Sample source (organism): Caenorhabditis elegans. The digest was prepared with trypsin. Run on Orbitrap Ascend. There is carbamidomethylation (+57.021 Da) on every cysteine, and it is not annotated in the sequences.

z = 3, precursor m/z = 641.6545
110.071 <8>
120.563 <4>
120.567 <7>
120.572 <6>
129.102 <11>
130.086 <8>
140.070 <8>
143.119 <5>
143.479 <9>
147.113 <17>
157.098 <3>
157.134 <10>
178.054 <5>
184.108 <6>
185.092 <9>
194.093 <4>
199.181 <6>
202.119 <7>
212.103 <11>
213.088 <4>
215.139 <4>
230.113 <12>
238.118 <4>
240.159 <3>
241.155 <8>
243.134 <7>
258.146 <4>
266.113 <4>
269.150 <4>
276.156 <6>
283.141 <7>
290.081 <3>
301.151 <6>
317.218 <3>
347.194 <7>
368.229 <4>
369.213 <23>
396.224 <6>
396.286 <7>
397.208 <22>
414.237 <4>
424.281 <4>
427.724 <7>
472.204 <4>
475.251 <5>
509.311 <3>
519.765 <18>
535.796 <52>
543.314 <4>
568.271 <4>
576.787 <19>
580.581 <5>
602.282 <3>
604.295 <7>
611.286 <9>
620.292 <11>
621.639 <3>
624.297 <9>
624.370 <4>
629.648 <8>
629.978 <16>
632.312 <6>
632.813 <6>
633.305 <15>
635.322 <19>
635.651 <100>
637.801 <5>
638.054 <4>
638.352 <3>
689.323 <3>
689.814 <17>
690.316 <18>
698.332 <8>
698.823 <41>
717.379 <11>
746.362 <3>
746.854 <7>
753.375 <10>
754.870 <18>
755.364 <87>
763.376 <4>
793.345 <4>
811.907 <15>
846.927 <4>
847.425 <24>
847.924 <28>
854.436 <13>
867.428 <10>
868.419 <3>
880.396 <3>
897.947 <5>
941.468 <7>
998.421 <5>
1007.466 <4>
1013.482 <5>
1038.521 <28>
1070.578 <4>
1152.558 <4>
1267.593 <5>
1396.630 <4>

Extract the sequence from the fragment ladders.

The 3+ precursor at m/z 641.6545 corresponds to a neutral mass of 1921.942 Da.

y series from the C-terminal end, starting value H2O + H+ (19.018):
y1 147.113: +128.095 = K
y2 276.156: +129.043 = E
y3 347.194: +71.038 = A
y4 475.251: +128.057 = Q
y5 604.295: +129.044 = E
y6 717.379: +113.084 = L/I
y7 854.436: +137.057 = H
y8 941.468: +87.032 = S
y9 1038.521: +97.053 = P
y10 1152.558: +114.037 = N
y11 1267.593: +115.035 = a mass that would fit D
y12 1396.630: +129.037 = E
Remainder from the last y ion to MH+: 526.32 = a gap that this step does not resolve

b ions read from the N-terminal end; the starting point is a proton (1.007):
b2 230.113: +229.106 = possibly Q + T (order not shown)
b3 301.151: +71.038 = A
b4 414.237: +113.086 = L/I

Across the two ladders, b 414.237 to the complement of y 1396.630: 113.09 = L/I

Sequence with mass gaps: [229.106]ALLE[115.035]NPSHLEQAEK. Each L may be isoleucine.

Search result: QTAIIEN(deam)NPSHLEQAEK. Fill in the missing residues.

229.106 = QT (calculated 229.106)
115.035 = N(deam) (calculated 115.027)
Peptide mass: 1921.938 Da (calculated).

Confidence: confident
Identified fragments:
147.113 y1
276.156 y2
347.194 y3
475.251 y4
604.295 y5
717.379 y6
854.436 y7
427.724 y7^2+
941.468 y8
1038.521 y9
519.765 y9^2+
1152.558 y10
576.787 y10^2+
1267.593 y11
1396.630 y12
698.823 y12^2+
755.364 y13^2+
811.907 y14^2+
847.425 y15^2+
897.947 y16^2+
230.113 b2
301.151 b3
414.237 b4
129.102 y1-H2O
130.086 y1-NH3
258.146 y2-H2O
568.271 y10-NH3^2+
689.814 y12-H2O^2+
690.316 y12-NH3^2+
746.362 y13-H2O^2+
746.854 y13-NH3^2+
212.103 b2-H2O
213.088 b2-NH3
283.141 b3-H2O
396.224 b4-H2O
397.208 b4-NH3
509.311 b5-H2O
638.352 b6-H2O
753.375 b7-H2O
867.428 b8-H2O
202.119 a2
635.651 precursor-H2O^3+
157.098 internal PS-CO
185.092 internal PS
215.139 internal IE-CO
243.134 internal IE
472.204 internal IEN(deam)N
110.071 imm H
847.924 y15^2+ isotope